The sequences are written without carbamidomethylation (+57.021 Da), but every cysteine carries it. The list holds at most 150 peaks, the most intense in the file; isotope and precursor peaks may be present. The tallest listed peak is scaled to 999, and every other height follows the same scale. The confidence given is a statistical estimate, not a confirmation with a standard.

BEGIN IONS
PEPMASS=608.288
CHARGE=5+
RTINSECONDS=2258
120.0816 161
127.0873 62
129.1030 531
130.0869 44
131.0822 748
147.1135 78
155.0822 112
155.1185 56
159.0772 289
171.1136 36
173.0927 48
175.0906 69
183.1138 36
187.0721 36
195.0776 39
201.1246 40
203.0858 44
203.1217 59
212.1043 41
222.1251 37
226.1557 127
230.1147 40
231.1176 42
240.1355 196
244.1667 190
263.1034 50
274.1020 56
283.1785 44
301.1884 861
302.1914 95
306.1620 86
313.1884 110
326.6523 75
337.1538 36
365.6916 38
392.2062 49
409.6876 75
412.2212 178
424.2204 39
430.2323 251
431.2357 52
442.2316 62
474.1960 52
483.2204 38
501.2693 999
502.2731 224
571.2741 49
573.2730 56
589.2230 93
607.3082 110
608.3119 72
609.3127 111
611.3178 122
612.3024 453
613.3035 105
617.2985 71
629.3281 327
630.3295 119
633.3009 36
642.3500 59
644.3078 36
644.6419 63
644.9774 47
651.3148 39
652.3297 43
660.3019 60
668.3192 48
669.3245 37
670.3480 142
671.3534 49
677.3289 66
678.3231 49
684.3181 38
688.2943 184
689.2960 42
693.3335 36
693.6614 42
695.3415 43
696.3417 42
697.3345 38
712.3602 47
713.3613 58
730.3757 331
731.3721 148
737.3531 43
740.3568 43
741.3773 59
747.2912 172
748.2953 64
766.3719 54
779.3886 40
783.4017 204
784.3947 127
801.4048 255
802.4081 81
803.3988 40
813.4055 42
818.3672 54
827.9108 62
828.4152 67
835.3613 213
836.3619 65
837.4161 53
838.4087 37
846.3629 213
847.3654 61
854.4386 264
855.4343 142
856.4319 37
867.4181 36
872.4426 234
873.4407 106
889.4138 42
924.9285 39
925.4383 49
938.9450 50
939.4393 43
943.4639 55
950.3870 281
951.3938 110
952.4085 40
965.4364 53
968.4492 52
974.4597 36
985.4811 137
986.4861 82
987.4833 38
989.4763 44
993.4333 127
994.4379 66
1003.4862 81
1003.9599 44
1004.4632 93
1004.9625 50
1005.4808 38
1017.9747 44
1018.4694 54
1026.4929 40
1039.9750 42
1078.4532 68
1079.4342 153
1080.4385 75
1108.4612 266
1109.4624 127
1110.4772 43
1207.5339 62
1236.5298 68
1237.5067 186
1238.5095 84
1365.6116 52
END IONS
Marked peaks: 147.1135 y(1) +K, 244.1667 y(2) +P, 301.1884 y(3) +G, 430.2323 y(4) +E, 501.2693 y(5) +A, 629.3281 y(6) +Q, 730.3757 y(7) +T, 365.6916 y(7)++, 872.4426 y(9) +AA, 1003.4862 y(10) +M, 159.0772 b(2) +SA, 274.1020 b(3) +D, 747.2912 b(7), 846.3629 b(8) +V, 993.4333 b(9) +F, 1108.4612 b(10) +N(deam), 1237.5067 b(11) +E, 1365.6116 b(12) +K, 1017.9747 b(18)++, 129.1030 y(1)-H2O, 130.0869 y(1)-NH3, 226.1557 y(2)-H2O, 283.1785 y(3)-H2O, 412.2212 y(4)-H2O, 611.3178 y(6)-H2O, 612.3024 y(6)-NH3, 306.1620 y(6)-H2O++, 712.3602 y(7)-H2O, 783.4017 y(8)-H2O, 784.3947 y(8)-NH3, 392.2062 y(8)-H2O++, 854.4386 y(9)-H2O, 985.4811 y(10)-H2O, 779.3886 y(15)-H2O++, 827.9108 y(16)-H2O++, 131.0822 a(2), 818.3672 a(8), 965.4364 a(9), 127.0873 internal-GP-CO, 155.0822 internal-GP, 173.0927 internal-AT, 175.0906 internal-MA-CO, 187.0721 internal-AD, 203.0858 internal-MA, 203.1217 internal-VM-CO, 212.1043 internal-TQ-H2O, 230.1147 internal-TQ, 231.1176 internal-VM, 263.1034 internal-FN(deam), 313.1884 internal-KPS, 442.2316 internal-EKPS, 474.1960 internal-DSDR, 571.2741 internal-PSKEE, 670.3480 internal-PSKEEV, 120.0816 immonium F, 302.1914 y(3) isotope, 431.2357 y(4) isotope, 502.2731 y(5) isotope, 613.3035 y(6)-NH3 isotope, 630.3295 y(6) isotope, 671.3534 internal-PSKEEV isotope, 748.2953 b(7) isotope, 828.4152 y(16)-H2O++ isotope, 847.3654 b(8) isotope, 855.4343 y(9)-H2O isotope, 856.4319 y(9)-H2O 2nd isotope, 873.4407 y(9) isotope, 986.4861 y(10)-H2O isotope, 987.4833 y(10)-H2O 2nd isotope, 994.4379 b(9) isotope, 1018.4694 b(18)++ isotope, 1109.4624 b(10) isotope, 1238.5095 b(11) isotope
Sequence: SADSDRDVFN(deam)EKPSKEEVMAATQAEGPK (0.99)
Mods: deamidation on N10 | Protein: Peptidylprolyl isomerase domain and WD repeat-containing protein 1 (PPWD1, Q96BP3) | Protein's organism: Homo sapiens

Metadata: The sample was sourced from Homo sapiens. Enzyme used for proteolysis: trypsin. Dissociation method: HCD.